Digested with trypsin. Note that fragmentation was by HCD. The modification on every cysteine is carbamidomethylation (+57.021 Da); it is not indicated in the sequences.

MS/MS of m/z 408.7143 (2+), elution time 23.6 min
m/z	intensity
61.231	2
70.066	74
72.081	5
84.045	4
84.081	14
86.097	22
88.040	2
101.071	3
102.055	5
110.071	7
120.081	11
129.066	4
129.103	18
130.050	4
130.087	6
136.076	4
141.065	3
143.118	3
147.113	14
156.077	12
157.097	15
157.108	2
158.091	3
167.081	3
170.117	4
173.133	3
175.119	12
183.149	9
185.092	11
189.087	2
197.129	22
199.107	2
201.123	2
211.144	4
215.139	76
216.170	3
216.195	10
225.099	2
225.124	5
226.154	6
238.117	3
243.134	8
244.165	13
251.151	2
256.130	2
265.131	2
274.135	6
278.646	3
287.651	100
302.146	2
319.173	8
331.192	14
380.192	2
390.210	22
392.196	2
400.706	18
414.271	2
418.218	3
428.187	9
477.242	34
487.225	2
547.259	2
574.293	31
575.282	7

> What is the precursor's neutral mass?
815.414 Da, from (m/z − 1.00728) × 2.

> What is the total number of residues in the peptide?
It contains 8 residues.

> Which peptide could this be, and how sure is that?
ELPSAGSR
Reliability: 0.99

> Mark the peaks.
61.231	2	?
70.066	74	imm P
72.081	5	?
84.045	4	imm E-H2O
84.081	14	?
86.097	22	imm L/I
88.040	2	?
101.071	3	AG-CO internal
102.055	5	a1
110.071	7	?
120.081	11	?
129.066	4	AG internal
129.103	18	?
130.050	4	?
130.087	6	?
136.076	4	?
141.065	3	?
143.118	3	?
147.113	14	?
156.077	12	?
157.097	15	PS-CO internal
157.108	2	y1-H2O
158.091	3	y1-NH3
167.081	3	PS-H2O internal
170.117	4	?
173.133	3	?
175.119	12	y1
183.149	9	LP-CO internal
185.092	11	PS internal
189.087	2	?
197.129	22	?
199.107	2	?
201.123	2	?
211.144	4	LP internal
215.139	76	a2
216.170	3	?
216.195	10	?
225.099	2	?
225.124	5	b2-H2O
226.154	6	?
238.117	3	PSA-H2O internal
243.134	8	b2
244.165	13	?
251.151	2	?
256.130	2	PSA internal
265.131	2	?
274.135	6	?
278.646	3	y6-H2O++
287.651	100	y6++
302.146	2	y3-NH3
319.173	8	y3
331.192	14	?
380.192	2	?
390.210	22	y4
392.196	2	?
400.706	18	?
414.271	2	?
418.218	3	?
428.187	9	?
477.242	34	y5
487.225	2	?
547.259	2	?
574.293	31	y6
575.282	7	?

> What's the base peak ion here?
mz=287.651; ion=y6++; description=the last 6 residues (PSAGSR), charge 2+

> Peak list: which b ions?
b2.

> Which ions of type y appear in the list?
y1, y3, y4, y5 and y6.